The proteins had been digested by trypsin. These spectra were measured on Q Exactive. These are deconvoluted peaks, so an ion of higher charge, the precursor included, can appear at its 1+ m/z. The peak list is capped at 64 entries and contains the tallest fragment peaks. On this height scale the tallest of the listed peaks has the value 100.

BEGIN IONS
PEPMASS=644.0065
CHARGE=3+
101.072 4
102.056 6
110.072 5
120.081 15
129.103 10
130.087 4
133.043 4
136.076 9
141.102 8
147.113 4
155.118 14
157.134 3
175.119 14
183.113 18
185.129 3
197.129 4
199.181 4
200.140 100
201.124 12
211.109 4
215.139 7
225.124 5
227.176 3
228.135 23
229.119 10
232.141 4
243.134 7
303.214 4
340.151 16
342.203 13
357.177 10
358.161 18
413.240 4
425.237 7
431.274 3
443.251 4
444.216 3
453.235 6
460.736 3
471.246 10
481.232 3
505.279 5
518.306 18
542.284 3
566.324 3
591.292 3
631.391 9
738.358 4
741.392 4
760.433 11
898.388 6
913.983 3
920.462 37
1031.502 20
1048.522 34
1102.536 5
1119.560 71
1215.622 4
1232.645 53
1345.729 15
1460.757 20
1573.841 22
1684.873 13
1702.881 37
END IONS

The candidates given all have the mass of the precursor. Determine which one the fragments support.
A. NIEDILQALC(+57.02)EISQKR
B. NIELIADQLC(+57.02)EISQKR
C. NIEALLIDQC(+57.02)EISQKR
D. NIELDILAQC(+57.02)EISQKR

D, namely NIELDILAQC(+57.02)EISQKR. Matching b and y ions: 14 for A, 13 for B, 13 for C and 17 for D.

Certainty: almost certain, 99%
Annotated peaks:
| m/z | ion |
|---|---|
| 175.119 | y1 |
| 303.214 | y2 |
| 431.274 | y3 |
| 518.306 | y4 |
| 631.391 | y5 |
| 760.433 | y6 |
| 920.462 | y7 |
| 460.736 | y7^2 |
| 1048.522 | y8 |
| 1119.560 | y9 |
| 1232.645 | y10 |
| 1345.729 | y11 |
| 1460.757 | y12 |
| 1573.841 | y13 |
| 1702.881 | y14 |
| 228.135 | b2 |
| 357.177 | b3 |
| 1031.502 | y8-NH3 |
| 1102.536 | y9-NH3 |
| 1215.622 | y10-NH3 |
| 1684.873 | y14-H2O |
| 211.109 | b2-NH3 |
| 340.151 | b3-NH3 |
| 453.235 | b4-NH3 |
| 200.140 | a2 |
| 157.134 | internal LA-CO |
| 183.113 | internal IS-H2O |
| 185.129 | internal LA |
| 199.181 | internal IL-CO |
| 201.124 | internal IS |
| 215.139 | internal IE-CO |
| 225.124 | internal IE-H2O |
| 227.176 | internal IL |
| 229.119 | internal LD |
| 243.134 | internal IE |
| 342.203 | internal LDI |
| 358.161 | internal ELD |
| 413.240 | internal DILA |
| 471.246 | internal IELD |
| 101.072 | imm(Q) |
| 102.056 | imm(E) |
| 133.043 | imm(C(cam)) |